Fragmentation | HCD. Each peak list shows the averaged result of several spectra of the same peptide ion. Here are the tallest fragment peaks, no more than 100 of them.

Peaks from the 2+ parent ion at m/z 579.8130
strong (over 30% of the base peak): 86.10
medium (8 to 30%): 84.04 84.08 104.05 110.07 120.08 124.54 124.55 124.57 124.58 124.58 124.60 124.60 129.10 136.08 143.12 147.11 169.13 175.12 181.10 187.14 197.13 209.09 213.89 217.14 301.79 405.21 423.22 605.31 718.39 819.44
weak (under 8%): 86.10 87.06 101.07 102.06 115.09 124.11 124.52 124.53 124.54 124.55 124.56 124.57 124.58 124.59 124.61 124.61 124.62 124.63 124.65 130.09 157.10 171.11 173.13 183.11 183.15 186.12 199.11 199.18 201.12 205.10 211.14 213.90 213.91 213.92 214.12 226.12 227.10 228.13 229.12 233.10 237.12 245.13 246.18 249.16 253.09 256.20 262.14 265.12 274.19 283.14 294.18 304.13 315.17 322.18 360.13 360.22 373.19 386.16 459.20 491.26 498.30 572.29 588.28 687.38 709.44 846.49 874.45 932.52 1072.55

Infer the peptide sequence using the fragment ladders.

The neutral mass of the precursor (m/z 579.8130, 2+) is 1157.611 Da.

The y ions, taken from the C-terminus, build up from water plus a proton (19.018):
y1 147.11: +128.09 = K
y2 246.18: +99.07 = V
y3 360.22: +114.04 = N
y4 491.26: +131.04 = M
y5 605.31: +114.05 = N
y6 718.39: +113.08 = L/I
y7 819.44: +101.05 = T
y8 932.52: +113.08 = L/I
The whole peptide (MH+) lies 226.10 above the last y ion, matching tentatively E + P, order unknown

So far the sequence reads (226.10 Da)LTLNMNVK, with masses in place of the unread parts. L = Leu or Ile.

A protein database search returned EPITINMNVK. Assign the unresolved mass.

EP accounts for the 226.10 gap (calc. 226.095).
Its calculated mass is 1157.611 Da, and the precursor gives 1157.611.

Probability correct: 0.99
Explained peaks: [(86.10, "imm L/I"), (605.31, "y5"), (209.09, "b2-18"), (819.44, "y7"), (84.08, "imm K-17"), (129.10, "y1-18"), (718.39, "y6"), (147.11, "y1"), (84.04, "imm E-18"), (104.05, "imm M"), (423.22, "b4-18"), (87.06, "imm N"), (360.22, "y3"), (130.09, "y1-17"), (199.11, "a2"), (932.52, "y8"), (360.13, "int(NMN)"), (102.06, "a1"), (491.26, "y4"), (588.28, "y5-17"), (459.20, "int(NMNV)"), (227.10, "b2"), (246.18, "y2"), (322.18, "b3-18")]